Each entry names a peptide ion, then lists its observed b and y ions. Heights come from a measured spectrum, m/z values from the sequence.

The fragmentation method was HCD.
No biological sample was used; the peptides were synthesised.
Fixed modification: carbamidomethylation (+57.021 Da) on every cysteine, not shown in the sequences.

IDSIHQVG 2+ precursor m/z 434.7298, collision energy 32
  [175.1077,9%] y2
  [229.1183,68%] b2
  [303.1663,14%] y3
  [316.1503,9%] b3
  [347.6796,9%] b6^2+
  [440.2252,100%] y4
  [566.2933,17%] b5
  [640.3413,39%] y6
  [694.3519,14%] b6
  [755.3682,71%] y7

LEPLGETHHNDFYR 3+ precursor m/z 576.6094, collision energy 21
  [243.1339,32%] b2
  [638.2787,8%] y10^2+
  [694.8207,3%] y11^2+
  [743.3471,100%] y12^2+

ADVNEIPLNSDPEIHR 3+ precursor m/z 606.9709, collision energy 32
  [175.1190,11%] y1
  [187.0713,13%] b2
  [286.1397,6%] b3
  [312.1779,7%] y2
  [326.1823,20%] y5^2+
  [383.6957,2%] y6^2+
  [400.1827,4%] b4
  [425.2619,10%] y3
  [484.2332,6%] y8^2+
  [529.2253,12%] b5
  [540.7753,6%] y9^2+
  [554.3045,3%] y4
  [589.3016,100%] y10^2+
  [642.3093,5%] b6
  [645.8437,19%] y11^2+
  [651.3573,89%] y5
  [766.3842,8%] y6
  [767.3864,4%] y13^2+
  [853.4163,16%] y7
  [967.4592,31%] y8
  [1080.5432,9%] y9
  [1177.5961,59%] y10

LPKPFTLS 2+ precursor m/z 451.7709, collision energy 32
  [106.0499,53%] y1
  [211.1441,12%] b2
  [219.1339,21%] y2
  [339.2391,17%] b3
  [342.7076,11%] b6^2+
  [395.2289,33%] y7^2+
  [564.3028,50%] y5
  [583.3602,13%] b5
  [684.4079,100%] b6
  [692.3978,24%] y6
  [789.4505,43%] y7
  [797.4920,17%] b7

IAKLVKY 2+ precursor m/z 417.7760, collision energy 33
  [182.0812,78%] y1
  [185.1284,35%] b2
  [310.1761,100%] y2
  [313.2234,41%] b3
  [325.7154,26%] y5^2+
  [327.2391,3%] b6^2+
  [361.2340,30%] y6^2+
  [409.2445,43%] y3
  [426.3075,48%] b4
  [522.3286,46%] y4
  [525.3759,23%] b5
  [650.4236,59%] y5
  [721.4607,75%] y6

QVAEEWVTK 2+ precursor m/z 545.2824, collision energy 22
  [147.1128,20%] y1
  [228.1343,40%] b2
  [248.1605,60%] y2
  [347.2289,27%] y3
  [396.2003,7%] y6^2+
  [428.2140,7%] b4
  [431.7189,53%] y7^2+
  [533.3082,33%] y4
  [662.3508,60%] y5
  [791.3934,33%] y6
  [862.4305,100%] y7
  [961.4989,7%] y8

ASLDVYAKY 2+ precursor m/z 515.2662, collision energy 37
  [159.0764,45%] b2
  [182.0812,19%] y1
  [272.1605,2%] b3
  [310.1761,100%] y2
  [381.2133,51%] y3
  [387.1874,17%] b4
  [486.2558,3%] b5
  [544.2766,39%] y4
  [643.3450,20%] y5
  [649.3192,2%] b6
  [758.3719,32%] y6
  [871.4560,7%] y7
  [958.4880,5%] y8

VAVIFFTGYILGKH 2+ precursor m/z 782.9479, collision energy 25
  [156.0768,46%] y1
  [171.1128,31%] b2
  [270.1812,100%] b3
  [341.1932,25%] y3
  [383.2653,34%] b4
  [454.2773,19%] y4
  [518.2847,4%] y9^2+
  [530.3337,22%] b5
  [567.3613,9%] y5
  [591.8190,20%] y10^2+
  [648.3610,57%] y11^2+
  [677.4021,11%] b6
  [697.8952,47%] y12^2+
  [730.4246,10%] y6
  [733.4138,19%] y13^2+
  [778.4498,7%] b7
  [787.4461,35%] y7
  [835.4713,3%] b8
  [888.4938,46%] y8
  [998.5346,9%] b9
  [1035.5621,62%] y9
  [1111.6187,10%] b10
  [1182.6306,90%] y10
  [1224.7028,8%] b11
  [1281.7241,2%] b12
  [1295.7147,27%] y11
  [1394.7831,5%] y12
  [1409.8191,3%] b13